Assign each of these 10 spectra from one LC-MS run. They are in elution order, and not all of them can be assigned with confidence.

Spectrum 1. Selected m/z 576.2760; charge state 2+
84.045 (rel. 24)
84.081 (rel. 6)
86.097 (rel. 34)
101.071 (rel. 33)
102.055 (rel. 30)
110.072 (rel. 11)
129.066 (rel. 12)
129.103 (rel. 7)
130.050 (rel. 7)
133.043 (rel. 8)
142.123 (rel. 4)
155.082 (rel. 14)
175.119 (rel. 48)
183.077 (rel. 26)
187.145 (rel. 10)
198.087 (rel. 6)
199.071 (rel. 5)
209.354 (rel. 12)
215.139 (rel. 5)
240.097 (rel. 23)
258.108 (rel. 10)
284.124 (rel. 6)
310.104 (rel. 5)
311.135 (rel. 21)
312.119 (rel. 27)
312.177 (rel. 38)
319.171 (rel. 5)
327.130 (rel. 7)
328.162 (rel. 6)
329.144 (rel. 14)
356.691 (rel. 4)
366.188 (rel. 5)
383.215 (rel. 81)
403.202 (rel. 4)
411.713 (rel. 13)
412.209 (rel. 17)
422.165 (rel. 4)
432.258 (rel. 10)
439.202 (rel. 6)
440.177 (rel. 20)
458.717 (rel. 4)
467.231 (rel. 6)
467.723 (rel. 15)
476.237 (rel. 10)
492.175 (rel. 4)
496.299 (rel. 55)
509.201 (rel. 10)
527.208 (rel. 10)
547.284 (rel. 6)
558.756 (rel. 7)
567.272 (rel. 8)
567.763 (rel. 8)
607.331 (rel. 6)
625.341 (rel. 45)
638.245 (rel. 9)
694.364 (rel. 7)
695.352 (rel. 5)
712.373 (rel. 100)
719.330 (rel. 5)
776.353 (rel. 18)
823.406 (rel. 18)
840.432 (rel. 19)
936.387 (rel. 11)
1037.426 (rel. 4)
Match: EAQQ[Ammonia-loss]SEIAHR, more likely than not, 65%; else EAQ[Ammonia-loss]QSEIAHR, less likely, 10%
The peaks do not settle the modification site.
Peak labels (top candidate): imm(E-H2O) at 84.045 | imm(L/I) at 86.097 | imm(Q) at 101.071 | a_1 at 102.055 | imm(H) at 110.072 | y_1 at 175.119 | b_2-H2O at 183.077 | int. Q[Ammonia-loss]S at 199.071 | int. QQ[Ammonia-loss] at 240.097 | b_3-H2O at 311.135 | b_3-NH3 at 312.119 | y_2 at 312.177 | int. QQ[Ammonia-loss]S at 327.130 | b_3 at 329.144 | y_6++ at 356.691 | y_3-NH3 at 366.188 | y_3 at 383.215 | y_7-H2O++ at 403.202 | y_7++ at 412.209 | b_4-H2O at 422.165 | b_4 at 440.177 | y_8-H2O++ at 467.231 | y_8-NH3++ at 467.723 | y_8++ at 476.237 | y_4 at 496.299 | b_5-H2O at 509.201 | b_5 at 527.208 | prec-H2O++ at 567.272 | prec-NH3++ at 567.763 | y_5-H2O at 607.331 | y_5 at 625.341 | b_6-H2O at 638.245 | y_6-H2O at 694.364 | y_6-NH3 at 695.352 | y_6 at 712.373 | y_7 at 823.406

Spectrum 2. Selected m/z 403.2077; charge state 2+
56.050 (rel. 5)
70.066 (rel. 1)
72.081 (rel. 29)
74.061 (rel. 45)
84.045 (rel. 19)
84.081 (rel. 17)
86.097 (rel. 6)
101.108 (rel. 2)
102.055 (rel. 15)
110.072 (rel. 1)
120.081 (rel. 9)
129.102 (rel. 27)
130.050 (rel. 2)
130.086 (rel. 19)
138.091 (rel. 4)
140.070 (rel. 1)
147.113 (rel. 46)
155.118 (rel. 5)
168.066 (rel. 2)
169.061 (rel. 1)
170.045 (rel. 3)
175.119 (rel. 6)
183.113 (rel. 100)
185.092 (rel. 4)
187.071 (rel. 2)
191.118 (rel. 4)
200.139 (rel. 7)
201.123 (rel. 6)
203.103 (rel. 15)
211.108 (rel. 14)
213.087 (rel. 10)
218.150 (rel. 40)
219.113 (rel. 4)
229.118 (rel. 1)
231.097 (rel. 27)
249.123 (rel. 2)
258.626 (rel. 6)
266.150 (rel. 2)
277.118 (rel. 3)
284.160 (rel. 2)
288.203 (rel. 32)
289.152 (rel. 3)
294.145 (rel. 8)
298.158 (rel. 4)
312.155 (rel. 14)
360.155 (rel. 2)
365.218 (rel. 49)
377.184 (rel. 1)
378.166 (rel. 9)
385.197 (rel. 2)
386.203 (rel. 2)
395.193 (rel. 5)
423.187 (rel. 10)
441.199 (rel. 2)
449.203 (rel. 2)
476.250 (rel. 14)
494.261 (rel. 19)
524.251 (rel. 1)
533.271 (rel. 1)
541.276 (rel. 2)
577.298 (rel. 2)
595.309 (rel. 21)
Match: E[Dehydrated]VTEFAK, more likely than not, 65%; else EVT[Dehydrated]EFAK, less likely, 20%
The peaks do not settle the modification site.
Peak labels (top candidate): imm(V) at 72.081 | imm(T) at 74.061 | a_1 at 84.045 | imm(K-NH3) at 84.081 | imm(K) at 101.108 | imm(E) at 102.055 | imm(F) at 120.081 | y_1-H2O at 129.102 | y_1-NH3 at 130.086 | y_1 at 147.113 | a_2 at 183.113 | int. FA-CO at 191.118 | y_2-H2O at 200.139 | y_2-NH3 at 201.123 | int. TE-CO at 203.103 | b_2 at 211.108 | int. TE-H2O at 213.087 | y_2 at 218.150 | int. FA at 219.113 | int. TE at 231.097 | int. EF-CO at 249.123 | int. EF at 277.118 | a_3 at 284.160 | y_5-H2O++ at 289.152 | b_3-H2O at 294.145 | y_5++ at 298.158 | b_3 at 312.155 | int. TEF-H2O at 360.155 | y_3 at 365.218 | int. TEF at 378.166 | b_4-H2O at 423.187 | b_4 at 441.199 | int. TEFA at 449.203 | y_4-H2O at 476.250 | y_4 at 494.261 | y_5-H2O at 577.298 | y_5 at 595.309

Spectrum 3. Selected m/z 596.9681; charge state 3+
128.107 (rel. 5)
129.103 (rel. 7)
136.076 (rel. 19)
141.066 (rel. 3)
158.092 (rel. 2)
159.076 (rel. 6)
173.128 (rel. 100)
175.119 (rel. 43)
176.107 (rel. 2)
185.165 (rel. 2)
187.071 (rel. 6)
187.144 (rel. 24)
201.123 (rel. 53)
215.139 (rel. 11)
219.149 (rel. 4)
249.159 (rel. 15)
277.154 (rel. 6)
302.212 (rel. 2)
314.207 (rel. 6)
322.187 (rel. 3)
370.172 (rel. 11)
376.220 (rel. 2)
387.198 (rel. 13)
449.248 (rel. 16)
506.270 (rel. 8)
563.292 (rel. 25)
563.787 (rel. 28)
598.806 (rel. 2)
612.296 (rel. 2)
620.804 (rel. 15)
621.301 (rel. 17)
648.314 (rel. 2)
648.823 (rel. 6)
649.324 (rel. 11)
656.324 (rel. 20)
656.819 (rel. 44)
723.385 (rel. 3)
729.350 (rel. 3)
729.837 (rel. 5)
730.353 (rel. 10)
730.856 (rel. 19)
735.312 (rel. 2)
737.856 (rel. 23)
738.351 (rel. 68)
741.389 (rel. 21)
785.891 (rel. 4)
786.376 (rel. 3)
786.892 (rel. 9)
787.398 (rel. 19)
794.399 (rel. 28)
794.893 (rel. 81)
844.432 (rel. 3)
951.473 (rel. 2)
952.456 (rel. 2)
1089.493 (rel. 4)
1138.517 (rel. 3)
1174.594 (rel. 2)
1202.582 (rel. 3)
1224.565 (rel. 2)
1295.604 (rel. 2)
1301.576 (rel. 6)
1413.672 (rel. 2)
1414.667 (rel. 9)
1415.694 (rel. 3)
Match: not identified

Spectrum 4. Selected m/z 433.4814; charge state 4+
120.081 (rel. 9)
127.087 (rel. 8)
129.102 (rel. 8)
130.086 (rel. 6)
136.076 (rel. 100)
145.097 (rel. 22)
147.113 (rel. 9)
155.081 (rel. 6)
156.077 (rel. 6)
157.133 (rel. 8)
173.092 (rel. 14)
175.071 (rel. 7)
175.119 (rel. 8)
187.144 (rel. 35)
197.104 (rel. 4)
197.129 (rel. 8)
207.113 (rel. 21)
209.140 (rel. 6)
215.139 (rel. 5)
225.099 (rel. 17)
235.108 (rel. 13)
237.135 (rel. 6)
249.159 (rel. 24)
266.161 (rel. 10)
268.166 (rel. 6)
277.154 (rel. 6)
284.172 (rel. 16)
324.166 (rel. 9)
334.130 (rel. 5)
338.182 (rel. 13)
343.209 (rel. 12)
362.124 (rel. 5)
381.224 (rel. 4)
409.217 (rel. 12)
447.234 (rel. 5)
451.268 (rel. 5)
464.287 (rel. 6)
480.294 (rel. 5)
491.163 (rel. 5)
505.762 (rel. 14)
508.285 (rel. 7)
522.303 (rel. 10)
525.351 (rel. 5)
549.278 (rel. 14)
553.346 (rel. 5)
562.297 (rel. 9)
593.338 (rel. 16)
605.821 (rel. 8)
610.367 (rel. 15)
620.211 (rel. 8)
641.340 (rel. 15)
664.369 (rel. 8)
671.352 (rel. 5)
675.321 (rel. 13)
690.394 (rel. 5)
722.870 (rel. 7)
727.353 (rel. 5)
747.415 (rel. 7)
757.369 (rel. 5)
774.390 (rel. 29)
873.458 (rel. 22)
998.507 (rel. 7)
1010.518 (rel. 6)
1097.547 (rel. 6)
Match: ATLYALSHVVNNYHK picked at isotope +1, almost certain, 99%
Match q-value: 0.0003
Peak labels: y_1-H2O at 129.102 | y_1-NH3 at 130.086 | imm(Y) at 136.076 | a_2 at 145.097 | y_1 at 147.113 | b_2-H2O at 155.081 | b_2 at 173.092 | int. TL-CO at 187.144 | int. SH-CO at 197.104 | int. TL-H2O at 197.129 | int. YA-CO at 207.113 | int. HV-CO at 209.140 | int. TL at 215.139 | int. SH at 225.099 | int. YA at 235.108 | int. HV at 237.135 | int. LY-CO at 249.159 | y_2-H2O at 266.161 | b_3-H2O at 268.166 | int. LY at 277.154 | y_2 at 284.172 | int. SHV at 324.166 | int. LSH at 338.182 | int. ALSH at 409.217 | y_3 at 447.234 | y_8++ at 505.762 | y_9++ at 549.278 | y_10++ at 605.821 | y_11++ at 641.340 | y_5 at 675.321 | y_12++ at 722.870 | y_6-NH3 at 757.369 | y_6 at 774.390 | y_7 at 873.458 | y_8 at 1010.518 | y_9 at 1097.547

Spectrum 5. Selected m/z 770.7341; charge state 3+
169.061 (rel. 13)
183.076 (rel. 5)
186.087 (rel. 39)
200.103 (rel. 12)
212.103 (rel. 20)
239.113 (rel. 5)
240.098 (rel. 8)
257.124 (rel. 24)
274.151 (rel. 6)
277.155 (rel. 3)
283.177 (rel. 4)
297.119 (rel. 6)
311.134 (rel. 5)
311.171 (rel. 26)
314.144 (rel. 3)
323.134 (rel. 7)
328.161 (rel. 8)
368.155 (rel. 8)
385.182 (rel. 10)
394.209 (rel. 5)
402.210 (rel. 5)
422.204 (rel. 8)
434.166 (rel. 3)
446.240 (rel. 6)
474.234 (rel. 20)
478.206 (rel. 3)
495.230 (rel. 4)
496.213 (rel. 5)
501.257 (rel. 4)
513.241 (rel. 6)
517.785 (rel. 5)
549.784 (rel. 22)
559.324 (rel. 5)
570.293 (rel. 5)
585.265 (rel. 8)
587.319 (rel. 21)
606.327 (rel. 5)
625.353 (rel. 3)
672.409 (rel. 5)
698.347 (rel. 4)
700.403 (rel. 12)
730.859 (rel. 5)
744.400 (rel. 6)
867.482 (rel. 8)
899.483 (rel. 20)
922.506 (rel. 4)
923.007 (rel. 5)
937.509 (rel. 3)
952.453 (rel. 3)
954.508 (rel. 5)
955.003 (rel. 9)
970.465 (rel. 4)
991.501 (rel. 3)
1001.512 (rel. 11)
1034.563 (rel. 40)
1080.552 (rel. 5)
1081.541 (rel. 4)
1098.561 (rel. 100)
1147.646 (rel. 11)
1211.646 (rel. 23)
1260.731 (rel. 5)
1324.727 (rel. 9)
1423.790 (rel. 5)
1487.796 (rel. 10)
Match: unknown

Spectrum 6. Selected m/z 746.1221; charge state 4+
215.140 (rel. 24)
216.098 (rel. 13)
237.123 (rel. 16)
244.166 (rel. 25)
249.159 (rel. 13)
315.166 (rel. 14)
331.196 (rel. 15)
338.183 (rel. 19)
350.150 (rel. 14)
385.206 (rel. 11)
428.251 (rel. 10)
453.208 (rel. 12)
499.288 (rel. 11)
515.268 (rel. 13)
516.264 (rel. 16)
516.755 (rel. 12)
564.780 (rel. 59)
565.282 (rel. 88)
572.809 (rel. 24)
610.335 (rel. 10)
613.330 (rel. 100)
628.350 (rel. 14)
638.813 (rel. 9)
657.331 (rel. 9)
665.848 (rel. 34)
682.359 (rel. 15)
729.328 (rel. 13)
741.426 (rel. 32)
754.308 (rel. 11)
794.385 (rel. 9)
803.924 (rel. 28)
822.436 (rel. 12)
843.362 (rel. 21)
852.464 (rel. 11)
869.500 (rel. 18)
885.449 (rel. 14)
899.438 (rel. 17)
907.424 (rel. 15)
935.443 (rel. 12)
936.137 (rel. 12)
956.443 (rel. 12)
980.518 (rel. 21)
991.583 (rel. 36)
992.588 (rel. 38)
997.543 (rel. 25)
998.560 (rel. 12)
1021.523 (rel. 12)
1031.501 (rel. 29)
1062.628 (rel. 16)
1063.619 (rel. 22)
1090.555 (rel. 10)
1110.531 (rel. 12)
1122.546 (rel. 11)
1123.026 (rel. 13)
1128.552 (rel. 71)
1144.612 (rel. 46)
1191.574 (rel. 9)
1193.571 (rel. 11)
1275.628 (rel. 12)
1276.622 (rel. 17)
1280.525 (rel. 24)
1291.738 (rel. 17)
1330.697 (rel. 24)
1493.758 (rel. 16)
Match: ASQSLLHSN[Deamidated]GNTYLYWFQQKPGQSPK picked at isotope +1, more likely than not, 80%; else ASQSLLHSNGN[Deamidated]TYLYWFQQKPGQSPK picked at isotope +1, less likely, 5%
Peak labels (top candidate): y_2 at 244.166 | y_3 at 331.196 | int. LHS at 338.183 | int. LHSN[Deamidated] at 453.208 | y_10++ at 572.809 | y_6 at 613.330 | y_11-NH3++ at 657.331 | y_11++ at 665.848 | y_7 at 741.426 | y_20+++ at 794.385 | y_13++ at 803.924 | y_8-NH3 at 852.464 | y_14++ at 885.449 | y_9-NH3 at 980.518 | y_9 at 997.543 | y_17++ at 1021.523 | b_11 at 1110.531 | y_19++ at 1122.546 | y_10 at 1144.612 | b_12-H2O at 1193.571 | y_11 at 1330.697 | y_12 at 1493.758

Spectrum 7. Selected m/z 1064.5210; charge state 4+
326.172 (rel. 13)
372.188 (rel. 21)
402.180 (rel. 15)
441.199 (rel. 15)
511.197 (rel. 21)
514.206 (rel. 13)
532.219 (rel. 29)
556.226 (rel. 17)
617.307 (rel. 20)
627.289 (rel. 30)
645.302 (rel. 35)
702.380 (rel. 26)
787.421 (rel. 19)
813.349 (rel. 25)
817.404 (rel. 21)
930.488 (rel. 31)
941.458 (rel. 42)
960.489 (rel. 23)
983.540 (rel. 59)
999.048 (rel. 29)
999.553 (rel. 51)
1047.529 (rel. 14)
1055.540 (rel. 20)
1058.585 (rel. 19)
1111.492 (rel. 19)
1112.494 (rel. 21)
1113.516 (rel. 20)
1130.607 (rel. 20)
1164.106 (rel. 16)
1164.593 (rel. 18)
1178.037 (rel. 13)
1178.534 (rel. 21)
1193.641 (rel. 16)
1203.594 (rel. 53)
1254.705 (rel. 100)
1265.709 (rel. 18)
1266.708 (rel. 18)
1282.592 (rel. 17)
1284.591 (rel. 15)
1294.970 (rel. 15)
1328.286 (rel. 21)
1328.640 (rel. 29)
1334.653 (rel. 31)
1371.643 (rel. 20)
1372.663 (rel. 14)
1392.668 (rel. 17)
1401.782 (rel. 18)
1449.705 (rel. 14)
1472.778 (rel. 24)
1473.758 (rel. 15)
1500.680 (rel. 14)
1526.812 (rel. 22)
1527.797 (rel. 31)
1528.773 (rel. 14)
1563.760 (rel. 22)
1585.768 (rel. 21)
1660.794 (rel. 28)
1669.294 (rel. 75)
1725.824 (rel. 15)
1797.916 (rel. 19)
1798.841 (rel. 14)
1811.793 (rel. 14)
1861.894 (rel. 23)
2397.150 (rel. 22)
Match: GSVQC[Carbamidomethyl]LPDLDDEKKPEDAQENSPVEAFPVKLDLTTDPR picked at isotope +2, highly likely, 85%
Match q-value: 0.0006
Peak labels: int. LPD at 326.172 | b_4 at 372.188 | int. QC[Carbamidomethyl]L at 402.180 | int. PDLD at 441.199 | b_5-H2O at 514.206 | b_5 at 532.219 | int. PDLDD at 556.226 | a_6 at 617.307 | b_6-H2O at 627.289 | b_6 at 645.302 | y_6 at 702.380 | y_7 at 817.404 | y_8 at 930.488 | y_19-H2O++ at 1055.540 | y_9 at 1058.585 | y_21++ at 1164.106 | y_32+++ at 1203.594 | y_11 at 1254.705 | y_24++ at 1334.653 | y_12 at 1401.782 | b_14 at 1585.768

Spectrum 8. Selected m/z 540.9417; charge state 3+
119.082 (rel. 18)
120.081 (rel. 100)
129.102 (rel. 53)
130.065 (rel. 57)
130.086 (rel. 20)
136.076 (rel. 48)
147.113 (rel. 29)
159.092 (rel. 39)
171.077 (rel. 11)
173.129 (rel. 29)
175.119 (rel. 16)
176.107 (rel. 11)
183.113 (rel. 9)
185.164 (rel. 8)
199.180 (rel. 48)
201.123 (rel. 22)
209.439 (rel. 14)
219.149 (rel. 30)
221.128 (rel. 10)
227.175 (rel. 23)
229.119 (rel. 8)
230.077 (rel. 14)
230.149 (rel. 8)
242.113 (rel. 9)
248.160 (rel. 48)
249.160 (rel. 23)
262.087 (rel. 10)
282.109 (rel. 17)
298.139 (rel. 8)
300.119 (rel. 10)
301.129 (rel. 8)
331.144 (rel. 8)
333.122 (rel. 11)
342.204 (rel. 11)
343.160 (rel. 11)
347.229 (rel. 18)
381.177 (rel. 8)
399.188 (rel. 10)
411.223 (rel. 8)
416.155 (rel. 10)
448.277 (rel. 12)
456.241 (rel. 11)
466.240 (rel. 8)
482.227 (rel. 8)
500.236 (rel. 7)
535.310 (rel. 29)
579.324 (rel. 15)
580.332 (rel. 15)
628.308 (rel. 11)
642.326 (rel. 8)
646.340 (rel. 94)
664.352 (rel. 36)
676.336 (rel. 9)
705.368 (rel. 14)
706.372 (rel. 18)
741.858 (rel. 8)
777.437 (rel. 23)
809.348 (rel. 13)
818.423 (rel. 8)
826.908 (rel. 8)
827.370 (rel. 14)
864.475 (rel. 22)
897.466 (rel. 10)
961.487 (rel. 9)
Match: LLDNWDSLT[Formyl]STVTK, highly likely, 85%
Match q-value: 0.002
Peak labels: y_1-H2O at 129.102 | y_1-NH3 at 130.086 | y_1 at 147.113 | imm(W) at 159.092 | a_2 at 199.180 | b_2 at 227.175 | y_2-H2O at 230.149 | y_2 at 248.160 | b_3 at 342.204 | int. LDN at 343.160 | y_3 at 347.229 | int. DNW at 416.155 | y_4 at 448.277 | b_4 at 456.241 | y_5 at 535.310 | b_5 at 642.326 | y_6-H2O at 646.340 | y_6 at 664.352 | y_7 at 777.437 | y_8 at 864.475 | y_9-H2O at 961.487

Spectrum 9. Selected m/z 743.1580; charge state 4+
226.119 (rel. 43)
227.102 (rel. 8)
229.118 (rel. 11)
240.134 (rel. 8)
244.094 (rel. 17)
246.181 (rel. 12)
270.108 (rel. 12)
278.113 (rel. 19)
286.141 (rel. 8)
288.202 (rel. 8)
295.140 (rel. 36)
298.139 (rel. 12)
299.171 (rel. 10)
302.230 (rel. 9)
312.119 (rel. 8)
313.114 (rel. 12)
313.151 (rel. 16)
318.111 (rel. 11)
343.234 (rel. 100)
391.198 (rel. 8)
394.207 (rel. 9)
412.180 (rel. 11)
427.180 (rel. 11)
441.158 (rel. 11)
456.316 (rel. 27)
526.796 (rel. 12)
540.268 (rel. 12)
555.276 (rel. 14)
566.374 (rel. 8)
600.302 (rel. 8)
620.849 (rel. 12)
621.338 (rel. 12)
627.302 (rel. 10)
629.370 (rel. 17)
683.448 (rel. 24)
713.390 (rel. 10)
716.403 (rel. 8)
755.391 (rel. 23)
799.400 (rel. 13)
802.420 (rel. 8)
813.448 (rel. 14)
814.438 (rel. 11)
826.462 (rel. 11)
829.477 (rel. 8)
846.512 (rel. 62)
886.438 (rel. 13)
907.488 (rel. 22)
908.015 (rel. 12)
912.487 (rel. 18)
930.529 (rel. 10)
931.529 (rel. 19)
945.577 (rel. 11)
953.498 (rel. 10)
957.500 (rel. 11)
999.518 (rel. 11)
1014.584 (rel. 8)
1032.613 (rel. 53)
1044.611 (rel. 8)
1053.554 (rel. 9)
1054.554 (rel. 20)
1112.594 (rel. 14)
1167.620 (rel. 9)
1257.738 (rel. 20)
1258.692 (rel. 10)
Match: AVDQSVLLMKPEAELSPQSVYNLLPVK picked at isotope +1, almost certain, 99%
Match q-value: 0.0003
Peak labels: int. PQ at 226.119 | int. PE at 227.102 | int. DQ at 244.094 | y_2 at 246.181 | int. YN at 278.113 | b_3 at 286.141 | int. SPQ-H2O at 295.140 | int. PEA at 298.139 | int. SPQ at 313.151 | y_3 at 343.234 | int. YNL at 391.198 | y_4 at 456.316 | int. PEAEL at 540.268 | b_6 at 600.302 | y_11-NH3++ at 620.849 | int. PEAELS at 627.302 | y_11++ at 629.370 | y_6 at 683.448 | b_7 at 713.390 | b_8 at 826.462 | y_15++ at 829.477 | y_7 at 846.512 | y_8 at 945.577 | b_9 at 957.500 | y_9-H2O at 1014.584 | y_9 at 1032.613 | b_20-NH3++ at 1053.554 | y_11 at 1257.738

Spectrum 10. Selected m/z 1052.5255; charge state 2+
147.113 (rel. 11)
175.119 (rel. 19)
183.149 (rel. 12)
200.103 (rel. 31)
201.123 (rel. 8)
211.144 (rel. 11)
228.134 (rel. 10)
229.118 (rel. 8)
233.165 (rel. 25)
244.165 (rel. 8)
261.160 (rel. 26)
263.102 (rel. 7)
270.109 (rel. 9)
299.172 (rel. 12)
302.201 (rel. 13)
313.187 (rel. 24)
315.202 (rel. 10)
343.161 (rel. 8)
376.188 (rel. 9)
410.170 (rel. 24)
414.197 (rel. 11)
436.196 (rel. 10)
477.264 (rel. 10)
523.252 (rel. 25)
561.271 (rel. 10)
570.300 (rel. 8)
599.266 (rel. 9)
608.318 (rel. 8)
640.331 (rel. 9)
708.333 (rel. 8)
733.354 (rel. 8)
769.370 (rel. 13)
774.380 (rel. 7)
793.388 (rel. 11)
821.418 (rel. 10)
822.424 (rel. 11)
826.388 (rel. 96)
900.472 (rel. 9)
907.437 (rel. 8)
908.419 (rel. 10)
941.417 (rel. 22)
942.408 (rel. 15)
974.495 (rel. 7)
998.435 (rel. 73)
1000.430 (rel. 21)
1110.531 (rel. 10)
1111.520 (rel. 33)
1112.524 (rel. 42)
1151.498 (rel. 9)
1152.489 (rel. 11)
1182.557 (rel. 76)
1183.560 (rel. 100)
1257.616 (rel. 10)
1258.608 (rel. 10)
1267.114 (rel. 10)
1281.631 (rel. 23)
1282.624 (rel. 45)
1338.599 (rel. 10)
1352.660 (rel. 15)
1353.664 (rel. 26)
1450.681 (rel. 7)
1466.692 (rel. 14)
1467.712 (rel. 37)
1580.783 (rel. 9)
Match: IFFDLNAVALGN[Deamidated]GGLYTC[Carbamidomethyl]R picked at isotope +2, highly likely, 90%
Peak labels: y_1 at 175.119 | int. DL-CO at 201.123 | int. LN at 228.134 | int. DL at 229.118 | a_2 at 233.165 | b_2 at 261.160 | int. FD at 263.102 | int. LNA at 299.172 | int. DLN at 343.161 | int. FDL at 376.188 | int. FFD at 410.170 | int. DLNA at 414.197 | y_3 at 436.196 | b_4 at 523.252 | y_4 at 599.266 | b_6-NH3 at 733.354 | y_6 at 769.370 | b_7 at 821.418 | b_7 isotope at 822.424 | y_7 at 826.388 | y_8 at 941.417 | b_9-NH3 at 974.495 | y_9 at 998.435 | y_10 at 1111.520 | y_10 isotope at 1112.524 | y_11 at 1182.557 | y_11 isotope at 1183.560 | y_12 at 1281.631 | y_12 isotope at 1282.624 | y_13 at 1352.660 | y_13 isotope at 1353.664 | y_14 at 1466.692

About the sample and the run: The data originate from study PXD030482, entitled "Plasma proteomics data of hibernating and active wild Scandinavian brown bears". Sample: Ursus arctos arctos. Experimental condition: material: blood plasma (EDTA); extract: 50K MWCO filter permeate. Digestion of the proteins employed trypsin. Instrument: Q Exactive HF (fragmentation by HCD).